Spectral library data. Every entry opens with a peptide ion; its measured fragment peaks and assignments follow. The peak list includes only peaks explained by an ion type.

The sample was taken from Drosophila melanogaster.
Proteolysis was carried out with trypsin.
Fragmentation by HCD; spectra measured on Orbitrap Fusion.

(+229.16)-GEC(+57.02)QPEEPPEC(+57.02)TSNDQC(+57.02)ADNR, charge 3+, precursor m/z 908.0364
175.119,176 (y1)
230.170,786 (tag ion)
272.135,118 (y2-NH3)
289.161,586 (y2)
324.155,129 (int(EPP))
356.143,173 (int(PEE))
416.234,171 (b2)
576.265,323 (b3)
635.253,132 (y5)
676.327,445 (a4)
704.323,999 (b4)
763.315,299 (y6)
832.325,335 (y14^2+)
902.423,199 (a6)
930.418,438 (b6)
1031.465,312 (a7)
1059.461,578 (b7)
1079.417,232 (y9)
1180.464,190 (y10)
1340.486,168 (y11)
1566.588,206 (y13)
1663.641,142 (y14)
How sure: very strong, 99%

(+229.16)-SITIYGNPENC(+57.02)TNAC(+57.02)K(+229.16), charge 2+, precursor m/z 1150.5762
136.076,64 (immonium Y)
227.103,47 (int(PE))
230.170,999 (tag ion)
289.206,142 (a1)
317.202,554 (b1)
341.145,65 (int(NPE))
376.275,324 (y1)
402.290,282 (a2)
430.286,459 (b2)
503.341,74 (a3)
513.324,229 (b3-H2O)
531.333,913 (b3)
536.306,303 (y2)
607.342,233 (y3)
616.423,221 (a4)
626.407,152 (b4-H2O)
644.418,568 (b4)
721.387,188 (y4)
779.484,73 (a5)
807.479,223 (b5)
822.433,121 (y5)
864.501,181 (b6)
950.550,108 (a7)
978.546,357 (b7)
982.467,144 (y6)
1096.507,149 (y7)
1097.511,151 (y7 iso1)
1204.637,48 (b9)
1225.547,51 (y8)
1322.599,330 (y9)
1323.601,429 (y9 iso1)
1436.643,52 (y10)
1493.664,95 (y11)
1494.668,122 (y11 iso1)
1656.720,46 (y12)
How sure: very strong, 99%

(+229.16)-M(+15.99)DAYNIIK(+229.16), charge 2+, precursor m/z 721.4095
136.076,22 (immonium Y)
230.170,332 (tag ion)
376.275,192 (y1)
428.234,140 (b2-CH4SO)
489.360,140 (y2)
492.231,24 (b2)
499.271,66 (b3-CH4SO)
563.272,16 (b3)
602.445,48 (y3)
662.334,57 (b4-CH4SO)
689.410,999 (prec-CH4SO^2+)
716.486,58 (y4)
776.377,175 (b5-CH4SO)
840.376,34 (b5)
879.549,53 (y5)
889.460,125 (b6-CH4SO)
950.586,80 (y6)
953.457,22 (b6)
1002.545,52 (b7-CH4SO)
1065.612,49 (y7)
How sure: very strong, 99%

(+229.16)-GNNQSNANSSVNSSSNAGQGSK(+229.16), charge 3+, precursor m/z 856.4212
184.071,70 (int(SN-H2O))
186.087,173 (int(NA))
202.082,323 (int(SN))
230.169,334 (tag ion)
273.119,93 (int(SNA))
301.151,67 (int(SVN))
376.275,337 (y1)
401.234,62 (b2)
463.307,289 (y2)
515.277,194 (b3)
520.328,999 (y3)
615.339,141 (a4)
631.359,76 (y4-NH3)
643.335,458 (b4)
648.388,215 (y4)
688.382,97 (y5-NH3)
702.375,76 (a5)
705.408,902 (y5)
712.357,73 (b5-H2O)
730.368,362 (b5)
776.445,452 (y6)
816.414,99 (a6)
827.384,66 (b6-NH3)
844.409,511 (b6)
887.454,119 (a7)
890.487,268 (y7)
915.447,526 (b7)
977.520,329 (y8)
1001.492,66 (a8)
1012.467,69 (b8-NH3)
1029.490,422 (b8)
1064.555,155 (y9)
1088.526,97 (a9)
1116.521,236 (b9)
1151.585,127 (y10)
1175.557,135 (a10)
1185.542,229 (b10-H2O)
1186.525,112 (b10-NH3)
1203.553,282 (b10)
1248.595,77 (y11-NH3)
1265.622,237 (y11)
1302.622,142 (b11)
1416.663,79 (b12)
How sure: very strong, 99%